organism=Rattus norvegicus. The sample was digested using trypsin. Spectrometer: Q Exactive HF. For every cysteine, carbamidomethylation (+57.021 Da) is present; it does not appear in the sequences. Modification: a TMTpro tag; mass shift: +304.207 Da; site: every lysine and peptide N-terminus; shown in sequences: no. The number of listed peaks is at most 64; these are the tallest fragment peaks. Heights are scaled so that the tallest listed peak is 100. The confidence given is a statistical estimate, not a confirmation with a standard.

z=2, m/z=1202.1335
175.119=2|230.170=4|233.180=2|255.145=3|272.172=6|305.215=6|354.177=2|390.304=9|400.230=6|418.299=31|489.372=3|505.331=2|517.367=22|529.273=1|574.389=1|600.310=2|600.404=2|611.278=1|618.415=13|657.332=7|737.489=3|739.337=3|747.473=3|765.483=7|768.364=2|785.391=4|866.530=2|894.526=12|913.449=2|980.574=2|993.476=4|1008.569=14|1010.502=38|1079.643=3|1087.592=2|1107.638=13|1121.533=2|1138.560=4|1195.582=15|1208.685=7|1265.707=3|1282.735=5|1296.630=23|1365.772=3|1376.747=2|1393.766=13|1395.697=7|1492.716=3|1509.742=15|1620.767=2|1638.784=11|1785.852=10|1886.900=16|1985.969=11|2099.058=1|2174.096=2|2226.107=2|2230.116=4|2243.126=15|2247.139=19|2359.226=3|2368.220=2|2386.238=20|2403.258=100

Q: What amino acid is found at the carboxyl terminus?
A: Arginine, R.

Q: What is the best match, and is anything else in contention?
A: LVTFENVTGQPQQGAEQPR 0.99

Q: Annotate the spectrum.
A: precursor 2403.258, y9 1010.502, b1 418.299, y12 1296.630, b2 517.367, y17 1886.900, y14 1509.742, y11 1195.582, b6 1008.569, b10 1393.766, b3 618.415, b7 1107.638, b5 894.526, y18 1985.969, y15 1638.784, y16 1785.852, a1 390.304, y13 1395.697, b4 765.483, b8 1208.685, y6 657.332, cleaved tag 305.215, y3 400.230, y2 272.172, y7 785.391, y10 1138.560, b9 1265.707, a4 737.489, b4-H2O 747.473, a2 489.372, y2-NH3 255.145, a7 1079.643, a10 1365.772, y14-NH3 1492.716, y15-H2O 1620.767, a5 866.530, b3-H2O 600.404, y1 175.119, y8 913.449, a6 980.574, y10-NH3 1121.533, y5 600.310, y7-NH3 768.364, int. QPQ 354.177, b10-NH3 1376.747, y4 529.273, int. PQQGAE 611.278

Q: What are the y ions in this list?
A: y1, y2, y3, y4, y5, y6, y7, y8, y9, y10, y11, y12, y13, y14, y15, y16, y17 and y18.

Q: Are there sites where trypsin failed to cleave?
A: None.

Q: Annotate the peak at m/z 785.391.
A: m/z 785.391 is identified as y7, representing the last 7 residues (QGAEQPR), charge 1+.

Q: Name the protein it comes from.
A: Protein transport protein Sec31A (Sec31a, Q9Z2Q1), residues 404 to 422.